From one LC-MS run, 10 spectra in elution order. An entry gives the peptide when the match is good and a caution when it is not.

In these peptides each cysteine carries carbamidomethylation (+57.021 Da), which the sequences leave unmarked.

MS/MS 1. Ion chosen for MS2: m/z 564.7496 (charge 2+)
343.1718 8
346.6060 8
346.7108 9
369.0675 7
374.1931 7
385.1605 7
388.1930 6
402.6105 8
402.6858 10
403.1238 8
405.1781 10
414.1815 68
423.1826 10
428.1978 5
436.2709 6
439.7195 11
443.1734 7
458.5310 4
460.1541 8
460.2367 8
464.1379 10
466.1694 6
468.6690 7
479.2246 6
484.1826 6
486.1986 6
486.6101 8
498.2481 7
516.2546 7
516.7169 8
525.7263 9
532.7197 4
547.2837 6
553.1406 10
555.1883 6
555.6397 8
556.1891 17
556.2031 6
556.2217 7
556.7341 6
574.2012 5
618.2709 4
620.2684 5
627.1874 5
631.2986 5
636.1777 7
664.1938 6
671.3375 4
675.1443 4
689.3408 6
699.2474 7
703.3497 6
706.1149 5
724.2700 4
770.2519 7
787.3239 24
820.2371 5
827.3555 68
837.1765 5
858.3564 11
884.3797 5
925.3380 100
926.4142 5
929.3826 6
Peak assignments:
- y(7), 787.32
- y(8), 858.36
- y(9), 929.38
- y(7)-H3PO4, 689.34
- y(7)-H2O++, 385.16
Top candidate: GAAAATSSKTPS(+79.97) (very weak, 25%); or GAAAAT(+79.97)SSKTPS (very weak, 20%); or GAAAATSSKT(+79.97)PS (very weak, 20%); or GAAAATSS(+79.97)KTPS (very weak, 10%); or something else (very weak, 25%)

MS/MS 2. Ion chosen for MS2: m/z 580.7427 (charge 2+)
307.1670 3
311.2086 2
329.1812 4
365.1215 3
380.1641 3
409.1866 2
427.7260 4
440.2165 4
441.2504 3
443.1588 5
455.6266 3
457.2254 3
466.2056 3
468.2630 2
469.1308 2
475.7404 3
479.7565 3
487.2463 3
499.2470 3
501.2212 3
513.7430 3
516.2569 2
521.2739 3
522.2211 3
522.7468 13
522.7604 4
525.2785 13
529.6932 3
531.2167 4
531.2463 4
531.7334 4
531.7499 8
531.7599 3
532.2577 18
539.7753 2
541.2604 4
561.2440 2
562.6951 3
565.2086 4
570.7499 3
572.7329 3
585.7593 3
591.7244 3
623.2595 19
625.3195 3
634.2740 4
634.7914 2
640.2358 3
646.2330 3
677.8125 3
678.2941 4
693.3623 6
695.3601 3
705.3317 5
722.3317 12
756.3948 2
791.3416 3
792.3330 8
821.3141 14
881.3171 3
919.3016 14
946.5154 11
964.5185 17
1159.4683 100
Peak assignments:
- y(5), 623.26
- y(7), 919.30
- b(3), 409.19
- y(5)-H3PO4, 525.28
- y(7)-H3PO4, 821.31
- b(3)-H3PO4, 311.21
- b(7)-H3PO4, 791.34
- prec-H3PO4++, 531.75
Top candidate: IKS(+79.97)EPSS(+79.97)PR (moderate, 80%); or IKS(+79.97)EPS(+79.97)SPR (very weak, 15%)

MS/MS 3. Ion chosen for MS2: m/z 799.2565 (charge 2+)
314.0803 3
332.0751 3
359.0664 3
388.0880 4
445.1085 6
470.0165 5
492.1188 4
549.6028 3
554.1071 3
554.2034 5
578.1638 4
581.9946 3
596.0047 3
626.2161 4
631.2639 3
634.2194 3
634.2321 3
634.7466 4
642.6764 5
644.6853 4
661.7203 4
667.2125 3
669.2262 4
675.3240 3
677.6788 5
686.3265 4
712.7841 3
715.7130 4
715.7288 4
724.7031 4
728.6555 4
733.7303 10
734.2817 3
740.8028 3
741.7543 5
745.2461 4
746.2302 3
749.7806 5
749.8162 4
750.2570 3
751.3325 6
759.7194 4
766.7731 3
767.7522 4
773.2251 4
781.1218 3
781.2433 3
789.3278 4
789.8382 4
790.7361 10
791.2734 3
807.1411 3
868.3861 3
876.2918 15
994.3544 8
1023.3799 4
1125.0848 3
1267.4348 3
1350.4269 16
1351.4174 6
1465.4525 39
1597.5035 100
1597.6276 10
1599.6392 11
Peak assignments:
- y(6), 876.29
- y(10), 1267.43
- y(10)++, 634.22
- b(3), 388.09
- b(4), 445.11
- b(9)++, 554.20
- b(10), 1350.43
- b(11), 1465.45
- y(11)-NH3++, 669.23
- b(10)-NH3++, 667.21
- b(11)-NH3++, 724.70
- prec-H3PO4++, 750.26
- prec-NH3++, 790.74
- prec, 1597.50
Top candidate: Y(+79.97)SGGNYRDNY(+79.97)DN (strong, 90%); or YS(+79.97)GGNYRDNY(+79.97)DN (very weak, 10%)

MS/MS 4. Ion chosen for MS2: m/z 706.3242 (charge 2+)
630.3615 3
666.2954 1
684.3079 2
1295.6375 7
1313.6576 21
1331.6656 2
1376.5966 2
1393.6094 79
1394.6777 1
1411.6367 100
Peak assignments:
- y(6), 630.36
- b(7)-H3PO4, 684.31
- prec, 1411.64
Top candidate: QGSGRES(+79.97)PSLASR (weak, 45%); or QGS(+79.97)GRESPSLASR (very weak, 10%); or something else (weak, 45%)

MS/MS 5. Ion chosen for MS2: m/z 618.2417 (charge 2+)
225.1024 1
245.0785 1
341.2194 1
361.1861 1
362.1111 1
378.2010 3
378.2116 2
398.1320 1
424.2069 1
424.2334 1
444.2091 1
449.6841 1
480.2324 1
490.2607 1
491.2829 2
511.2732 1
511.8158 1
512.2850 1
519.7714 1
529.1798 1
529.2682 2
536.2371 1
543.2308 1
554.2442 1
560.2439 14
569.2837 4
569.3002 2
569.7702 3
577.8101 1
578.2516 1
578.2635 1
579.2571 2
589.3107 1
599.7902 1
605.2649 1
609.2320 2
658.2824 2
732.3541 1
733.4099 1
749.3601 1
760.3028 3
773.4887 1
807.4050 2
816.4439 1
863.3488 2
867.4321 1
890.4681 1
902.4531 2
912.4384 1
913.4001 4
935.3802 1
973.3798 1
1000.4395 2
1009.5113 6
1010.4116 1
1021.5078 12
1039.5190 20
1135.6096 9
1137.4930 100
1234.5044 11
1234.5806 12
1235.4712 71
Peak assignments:
- y(4), 378.20
- y(5), 491.28
- y(6), 658.28
- b(2), 225.10
- y(9)-H3PO4, 913.40
- y(10)-H3PO4, 1000.44
- b(7)-H3PO4, 760.30
- prec-H2O++, 609.23
- prec, 1235.47
Top candidate: HSS(+79.97)SVS(+79.97)LSSGK (weak, 40%); or HSSS(+79.97)VS(+79.97)LSSGK (weak, 40%); or something else (very weak, 20%)

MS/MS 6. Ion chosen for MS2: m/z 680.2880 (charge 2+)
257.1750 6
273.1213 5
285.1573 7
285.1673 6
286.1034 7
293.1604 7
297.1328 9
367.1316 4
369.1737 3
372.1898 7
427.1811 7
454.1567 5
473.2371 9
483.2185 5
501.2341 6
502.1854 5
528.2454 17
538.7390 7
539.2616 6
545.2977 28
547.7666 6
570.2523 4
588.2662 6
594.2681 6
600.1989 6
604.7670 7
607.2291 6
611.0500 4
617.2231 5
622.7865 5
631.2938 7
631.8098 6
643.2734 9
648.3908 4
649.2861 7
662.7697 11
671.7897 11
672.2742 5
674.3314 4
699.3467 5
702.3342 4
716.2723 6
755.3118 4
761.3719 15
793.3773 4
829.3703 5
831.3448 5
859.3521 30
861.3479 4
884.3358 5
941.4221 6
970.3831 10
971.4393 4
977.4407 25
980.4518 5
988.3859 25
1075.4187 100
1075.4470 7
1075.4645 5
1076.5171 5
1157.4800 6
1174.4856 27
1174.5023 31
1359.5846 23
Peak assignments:
- y(4), 528.25
- y(5), 643.27
- y(7), 859.35
- y(8), 988.39
- y(9), 1075.42
- y(10), 1174.49
- b(3), 285.16
- b(4), 372.19
- b(5), 501.23
- b(6), 588.27
- y(5)-H3PO4, 545.30
- y(7)-H3PO4, 761.37
- y(8)-H2O, 970.38
- y(9)-H3PO4, 977.44
- y(10)-H3PO4, 1076.52
- b(5)-H2O, 483.22
- b(6)-H2O, 570.25
- a(5), 473.24
Top candidate: GQVSESEDS(+79.97)ITK (weak, 55%); or GQVSESEDSIT(+79.97)K (weak, 45%)

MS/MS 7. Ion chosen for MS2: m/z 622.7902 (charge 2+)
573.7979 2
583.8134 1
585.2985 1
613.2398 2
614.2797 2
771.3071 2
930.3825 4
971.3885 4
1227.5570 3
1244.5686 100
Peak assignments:
- b(5), 771.31
- b(7), 971.39
- y(5)-H2O, 585.30
- prec-H3PO4++, 573.80
- prec-NH3++, 614.28
- prec, 1244.57
Top candidate: LRY(+79.97)EEAEVR (strong, 90%)

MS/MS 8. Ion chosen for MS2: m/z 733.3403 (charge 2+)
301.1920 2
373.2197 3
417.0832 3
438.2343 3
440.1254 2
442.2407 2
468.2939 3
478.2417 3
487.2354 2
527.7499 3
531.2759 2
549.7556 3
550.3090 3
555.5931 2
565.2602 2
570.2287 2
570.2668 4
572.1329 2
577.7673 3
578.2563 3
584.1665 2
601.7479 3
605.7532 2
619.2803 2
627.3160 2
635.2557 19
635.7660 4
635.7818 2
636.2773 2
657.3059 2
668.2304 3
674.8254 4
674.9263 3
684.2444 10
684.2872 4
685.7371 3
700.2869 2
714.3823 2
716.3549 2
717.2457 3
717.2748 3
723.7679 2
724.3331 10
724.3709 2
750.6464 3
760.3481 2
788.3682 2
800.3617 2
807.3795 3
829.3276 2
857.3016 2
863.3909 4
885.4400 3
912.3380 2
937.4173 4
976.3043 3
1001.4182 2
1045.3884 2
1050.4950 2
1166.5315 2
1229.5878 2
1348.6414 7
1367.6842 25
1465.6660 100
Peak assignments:
- y(4), 468.29
- y(9), 937.42
- y(10), 1050.50
- b(9), 760.35
- prec-H2O++, 724.33
- prec, 1465.67
Top candidate: SAGEALGSSGT(+79.97)PPVR (moderate, 80%); or SAGEALGS(+79.97)SGTPPVR (very weak, 5%); or something else (very weak, 15%)

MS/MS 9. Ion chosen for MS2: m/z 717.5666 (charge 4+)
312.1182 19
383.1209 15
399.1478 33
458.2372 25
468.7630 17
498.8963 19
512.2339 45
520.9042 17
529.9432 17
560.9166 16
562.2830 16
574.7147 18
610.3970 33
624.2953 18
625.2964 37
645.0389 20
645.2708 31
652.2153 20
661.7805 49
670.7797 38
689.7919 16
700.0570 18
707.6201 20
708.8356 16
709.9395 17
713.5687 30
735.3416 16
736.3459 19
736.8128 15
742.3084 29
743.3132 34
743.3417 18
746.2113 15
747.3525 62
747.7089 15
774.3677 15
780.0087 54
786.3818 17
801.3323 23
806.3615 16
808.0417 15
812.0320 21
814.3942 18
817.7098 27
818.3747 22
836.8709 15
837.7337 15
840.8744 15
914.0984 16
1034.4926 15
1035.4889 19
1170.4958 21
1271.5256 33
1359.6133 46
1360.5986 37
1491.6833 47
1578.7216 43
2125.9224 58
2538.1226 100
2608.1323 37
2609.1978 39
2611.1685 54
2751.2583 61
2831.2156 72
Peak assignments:
- y(5), 610.40
- y(8), 1034.49
- y(10)++, 625.30
- y(12), 1491.68
- y(13), 1578.72
- y(19)+++, 742.31
- y(20)+++, 780.01
- y(21)+++, 817.71
- y(22), 2538.12
- y(23), 2609.20
- b(12)++, 645.27
- y(8)-H3PO4++, 468.76
- y(11)-H2O, 1359.61
- y(11)-NH3, 1360.60
- b(3)-H2O, 312.12
- b(4)-H2O, 399.15
- b(5)-H2O, 512.23
- b(11)-H2O, 1170.50
- b(12)-H2O, 1271.53
- b(14)-H2O++, 736.81
- b(15)-NH3++, 801.33
- y(8) 13C, 1035.49
Top candidate: EEASLLSHS(+79.97)PGTSNQSQPCS(+79.97)PKPIR (weak, 50%); or EEAS(+79.97)LLSHSPGTSNQSQPCS(+79.97)PKPIR (very weak, 25%); or EEASLLS(+79.97)HSPGTSNQSQPCS(+79.97)PKPIR (very weak, 10%); or something else (very weak, 15%)

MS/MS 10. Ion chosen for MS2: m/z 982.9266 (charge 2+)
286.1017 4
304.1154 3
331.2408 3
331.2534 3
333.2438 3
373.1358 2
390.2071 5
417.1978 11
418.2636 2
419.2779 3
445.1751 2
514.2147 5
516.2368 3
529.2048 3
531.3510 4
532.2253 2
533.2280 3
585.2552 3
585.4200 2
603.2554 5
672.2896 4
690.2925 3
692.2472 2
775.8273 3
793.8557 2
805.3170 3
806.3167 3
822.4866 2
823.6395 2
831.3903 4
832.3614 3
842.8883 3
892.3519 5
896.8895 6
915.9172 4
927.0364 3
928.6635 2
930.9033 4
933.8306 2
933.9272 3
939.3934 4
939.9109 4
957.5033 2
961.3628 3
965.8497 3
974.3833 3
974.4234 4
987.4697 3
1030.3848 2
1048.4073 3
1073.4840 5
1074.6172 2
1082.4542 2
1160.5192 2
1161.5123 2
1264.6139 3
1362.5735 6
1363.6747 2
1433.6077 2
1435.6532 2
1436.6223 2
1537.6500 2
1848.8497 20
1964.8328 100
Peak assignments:
- y(4), 418.26
- y(5), 531.35
- y(10), 1073.48
- y(11), 1160.52
- y(13), 1362.57
- y(14), 1433.61
- y(18)++, 939.39
- b(3), 304.12
- b(4), 417.20
- b(5), 532.23
- b(6), 603.26
- b(7), 690.29
- b(8), 805.32
- b(9), 892.35
- y(13)-H3PO4, 1264.61
- y(18)-NH3++, 930.90
- b(3)-H2O, 286.10
- b(5)-H2O, 514.21
- b(6)-H2O, 585.26
- b(7)-H2O, 672.29
- b(10)-H2O, 961.36
- b(11)-H3PO4, 1048.41
- prec-H3PO4++, 933.93
- prec, 1964.83
- b(8) 13C, 806.32
- y(11) 13C, 1161.51
Top candidate: SSELDASDSSS(+79.97)SSNLSLAK (very weak, 30%); or SSELDASDSSSS(+79.97)SNLSLAK (very weak, 25%); or SSELDASDSSSSS(+79.97)NLSLAK (very weak, 20%); or SSELDASDSS(+79.97)SSSNLSLAK (very weak, 20%)

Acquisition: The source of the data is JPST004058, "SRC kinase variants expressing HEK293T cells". The sample is from Homo sapiens. HEK293T cells expressing GFP-fused SRC kinase domain variants were compared with GFP-only control cells. Phosphopeptides were enriched and analysed by phosphoproteomics to study the effects of the variants. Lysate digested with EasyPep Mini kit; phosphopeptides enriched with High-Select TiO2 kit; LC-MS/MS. The sample: strain: HEK293T; material: cell lysate; extract: TiO2 phosphopeptide enrichment. The sample was digested using trypsin.